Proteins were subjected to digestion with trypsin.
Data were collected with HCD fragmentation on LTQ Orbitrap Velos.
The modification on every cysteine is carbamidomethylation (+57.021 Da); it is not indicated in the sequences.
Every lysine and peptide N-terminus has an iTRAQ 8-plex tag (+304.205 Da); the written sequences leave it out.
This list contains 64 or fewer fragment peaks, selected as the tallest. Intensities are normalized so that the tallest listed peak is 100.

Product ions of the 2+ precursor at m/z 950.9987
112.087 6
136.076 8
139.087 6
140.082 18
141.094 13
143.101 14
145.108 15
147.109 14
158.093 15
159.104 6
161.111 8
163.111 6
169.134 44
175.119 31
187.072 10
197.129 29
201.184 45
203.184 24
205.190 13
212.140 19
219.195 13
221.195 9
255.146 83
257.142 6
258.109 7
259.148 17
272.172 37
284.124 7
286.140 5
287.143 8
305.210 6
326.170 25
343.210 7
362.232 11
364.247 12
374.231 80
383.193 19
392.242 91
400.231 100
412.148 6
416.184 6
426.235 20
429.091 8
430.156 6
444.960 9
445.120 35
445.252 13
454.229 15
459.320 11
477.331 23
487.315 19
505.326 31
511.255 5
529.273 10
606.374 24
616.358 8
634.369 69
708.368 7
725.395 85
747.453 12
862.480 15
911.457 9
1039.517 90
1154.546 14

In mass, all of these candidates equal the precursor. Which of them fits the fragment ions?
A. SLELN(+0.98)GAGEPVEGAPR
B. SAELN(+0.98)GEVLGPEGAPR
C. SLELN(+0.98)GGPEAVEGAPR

(A)
Number of matched b and y ions: 14 for A, 6 for B and 12 for C.

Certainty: high, 99%
Assignments: 175.119: y1, 272.172: y2, 343.210: y3, 400.231: y4, 529.273: y5, 725.395: y7, 911.457: y9, 1039.517: y11, 1154.546: y12, 392.242: b1, 505.326: b2, 634.369: b3, 747.453: b4, 862.480: b5, 158.093: y1-NH3, 255.146: y2-NH3, 708.368: y7-NH3, 487.315: b2-H2O, 616.358: b3-H2O, 364.247: a1, 477.331: a2, 606.374: a3, 169.134: internal PV-CO, 187.072: internal GE, 197.129: internal PV, 258.109: internal AGE, 284.124: internal GEP, 286.140: internal LN(+0.98)G, 326.170: internal EPV, 383.193: internal GEPV, 454.229: internal PVEGA, 112.087: imm(R-NH3), 305.210: whole tag